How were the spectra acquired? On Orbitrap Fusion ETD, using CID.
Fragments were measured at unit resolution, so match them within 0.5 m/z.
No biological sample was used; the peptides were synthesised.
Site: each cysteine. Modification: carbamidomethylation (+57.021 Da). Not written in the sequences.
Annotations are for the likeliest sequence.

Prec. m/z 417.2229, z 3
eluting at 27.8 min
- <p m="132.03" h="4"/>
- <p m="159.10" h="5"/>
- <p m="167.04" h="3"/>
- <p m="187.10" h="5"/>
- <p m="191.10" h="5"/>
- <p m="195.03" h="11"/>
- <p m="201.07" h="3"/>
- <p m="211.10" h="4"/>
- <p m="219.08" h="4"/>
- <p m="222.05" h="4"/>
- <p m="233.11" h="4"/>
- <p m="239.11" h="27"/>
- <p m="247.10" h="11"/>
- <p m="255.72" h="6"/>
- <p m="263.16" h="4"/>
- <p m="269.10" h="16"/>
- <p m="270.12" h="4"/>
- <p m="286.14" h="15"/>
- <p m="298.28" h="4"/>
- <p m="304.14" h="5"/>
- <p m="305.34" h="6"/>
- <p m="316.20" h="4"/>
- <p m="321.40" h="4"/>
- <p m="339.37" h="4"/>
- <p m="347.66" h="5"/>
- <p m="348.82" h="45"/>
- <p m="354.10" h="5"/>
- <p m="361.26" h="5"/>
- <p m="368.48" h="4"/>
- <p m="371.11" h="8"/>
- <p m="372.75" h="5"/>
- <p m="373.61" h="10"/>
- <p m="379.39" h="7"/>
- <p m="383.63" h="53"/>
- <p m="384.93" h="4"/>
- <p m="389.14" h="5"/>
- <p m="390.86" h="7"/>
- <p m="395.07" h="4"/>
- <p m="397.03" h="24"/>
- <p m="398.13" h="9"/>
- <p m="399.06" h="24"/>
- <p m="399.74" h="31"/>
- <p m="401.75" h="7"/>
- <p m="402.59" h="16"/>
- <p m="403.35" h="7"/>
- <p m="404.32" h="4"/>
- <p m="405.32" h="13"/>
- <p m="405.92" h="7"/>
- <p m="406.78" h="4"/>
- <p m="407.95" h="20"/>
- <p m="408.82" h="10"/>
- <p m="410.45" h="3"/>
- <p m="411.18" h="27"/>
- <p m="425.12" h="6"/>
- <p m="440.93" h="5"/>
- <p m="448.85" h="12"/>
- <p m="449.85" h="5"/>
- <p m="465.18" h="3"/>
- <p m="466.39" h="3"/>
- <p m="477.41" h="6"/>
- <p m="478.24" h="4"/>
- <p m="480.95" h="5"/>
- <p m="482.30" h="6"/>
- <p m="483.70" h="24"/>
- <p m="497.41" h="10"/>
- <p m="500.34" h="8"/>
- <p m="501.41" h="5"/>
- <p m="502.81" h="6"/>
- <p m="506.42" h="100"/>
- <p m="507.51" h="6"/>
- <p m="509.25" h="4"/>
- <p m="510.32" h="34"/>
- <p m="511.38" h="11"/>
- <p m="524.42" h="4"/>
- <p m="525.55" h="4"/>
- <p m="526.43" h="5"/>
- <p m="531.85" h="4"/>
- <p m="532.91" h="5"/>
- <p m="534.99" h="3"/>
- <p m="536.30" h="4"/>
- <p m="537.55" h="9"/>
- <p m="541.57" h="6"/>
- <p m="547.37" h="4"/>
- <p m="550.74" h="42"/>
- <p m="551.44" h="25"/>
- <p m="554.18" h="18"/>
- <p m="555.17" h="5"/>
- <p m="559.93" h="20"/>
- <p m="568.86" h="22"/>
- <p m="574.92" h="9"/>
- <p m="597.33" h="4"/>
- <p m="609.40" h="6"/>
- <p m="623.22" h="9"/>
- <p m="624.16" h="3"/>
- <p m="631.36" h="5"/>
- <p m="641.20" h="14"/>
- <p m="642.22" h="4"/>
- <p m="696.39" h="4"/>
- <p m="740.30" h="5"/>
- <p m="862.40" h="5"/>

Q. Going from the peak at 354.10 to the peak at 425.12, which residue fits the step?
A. Measured gap 71.02 versus residue mass 71.04: a match to alanine (A).

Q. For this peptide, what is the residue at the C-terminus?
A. L/I (leucine or isoleucine).

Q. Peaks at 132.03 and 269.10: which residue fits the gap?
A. The spacing comes out at 137.07. That corresponds to histidine (H), residue mass 137.06.

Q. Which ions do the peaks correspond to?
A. [(132.03, "y1"), (211.10, "a2"), (239.11, "b2"), (269.10, "y2"), (348.82, "y6(2+)"), (354.10, "b3"), (373.61, "b10(3+)"), (383.63, "y10(3+)"), (411.18, "p-H2O(3+)"), (425.12, "b4"), (448.85, "y8(2+)"), (497.41, "y9-H2O(2+)"), (506.42, "y9(2+)"), (510.32, "y4"), (511.38, "y4 iso1"), (550.74, "b10-H2O(2+)"), (554.18, "b5"), (555.17, "b5 iso1"), (559.93, "b10(2+)"), (574.92, "y10(2+)"), (609.40, "y5"), (623.22, "b6-H2O"), (624.16, "b6-H2O iso1"), (641.20, "b6"), (642.22, "b6 iso1"), (696.39, "y6"), (740.30, "b7")]

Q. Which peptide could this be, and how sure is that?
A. THDAESVLKHL
Assignment confidence: almost certain, 99%
Other contenders: none found

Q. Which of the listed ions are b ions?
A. b2, b3, b4, b5, b6, b7 and b10.

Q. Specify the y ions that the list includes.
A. y1, y2, y4, y5, y6, y8, y9 and y10.

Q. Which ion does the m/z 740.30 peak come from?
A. It is b7 at m/z 740.30: the first 7 residues (THDAESV), charge 1+.

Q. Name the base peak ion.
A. You are looking at y9(2+) at m/z 506.42, which corresponds to the last 9 residues (DAESVLKHL), charge 2+.